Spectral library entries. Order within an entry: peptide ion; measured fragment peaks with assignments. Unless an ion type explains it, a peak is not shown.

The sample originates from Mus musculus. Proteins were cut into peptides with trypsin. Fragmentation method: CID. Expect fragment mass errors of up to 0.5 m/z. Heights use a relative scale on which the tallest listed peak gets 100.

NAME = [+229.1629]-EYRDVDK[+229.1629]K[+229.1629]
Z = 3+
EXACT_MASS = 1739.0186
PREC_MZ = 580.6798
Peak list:
[331.2,2] a1
[367.3,51] y2²⁺
[376.2,4] y1
[397.4,11] b4²⁺
[461.4,40] y7³⁺
[474.4,35] y4²⁺
[494.1,5] a2
[504.4,66] b6²⁺
[531.9,12] y5²⁺
[678.2,4] b3
[691.7,32] y7²⁺
[733.4,25] y2
[734.4,8] y2+i
[793.4,100] b4
[947.4,3] y4
[1007.2,14] b6
[1008.3,8] b6+i
$$$$
Match confidence: 99%

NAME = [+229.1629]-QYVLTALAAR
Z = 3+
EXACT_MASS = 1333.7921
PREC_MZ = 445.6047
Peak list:
[301.8,8] y6²⁺
[317.2,14] y3
[367.3,14] b4²⁺
[408.8,26] b5-H2O²⁺
[417.8,20] b5²⁺
[430.0,40] y4
[439.6,100] p-H2O³⁺
[453.4,6] b6²⁺
[501.1,8] y5
[502.3,1] y5+i
[509.9,26] b7²⁺
[521.0,2] b2
[545.2,15] b8²⁺
[580.8,4] b9²⁺
[602.2,9] y6
[603.2,2] y6+i
[620.1,8] b3
[621.2,1] b3+i
[733.4,7] b4
[816.3,3] b5-H2O
[817.2,1] b5-H2O+i
$$$$
Match confidence: 99%

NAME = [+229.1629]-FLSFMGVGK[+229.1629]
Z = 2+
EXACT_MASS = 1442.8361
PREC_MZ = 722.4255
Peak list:
[349.3,15] a1
[376.2,41] y1
[377.2,62] b1
[433.2,77] y2
[462.3,13] a2
[490.2,59] b2
[532.3,20] y3
[577.3,55] b3
[578.3,12] b3+i
[589.3,80] y4
[713.4,100] p-H2O²⁺
[855.2,61] b5
[867.3,56] y6
[912.3,35] b6
[954.4,89] y7
[1011.5,68] b7
[1067.4,64] y8
$$$$
Match confidence: 99%

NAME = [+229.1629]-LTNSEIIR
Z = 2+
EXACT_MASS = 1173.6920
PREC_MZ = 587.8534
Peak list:
[175.1,14] y1
[271.2,8] y2-NH3
[288.2,4] y2
[315.2,11] a1
[343.2,17] b1
[384.3,3] y3-NH3
[401.3,52] y3
[402.2,4] y3+i
[444.2,10] b2
[578.9,100] p-H2O²⁺
[627.3,3] b4-H2O
[645.3,8] b4
[731.4,10] y6
[756.3,3] b5-H2O
[774.2,90] b5
[775.3,8] b5+i
[814.4,3] y7-H2O
[832.4,54] y7
[887.3,63] b6
[888.4,10] b6+i
[1000.5,52] b7
$$$$
Match confidence: 99%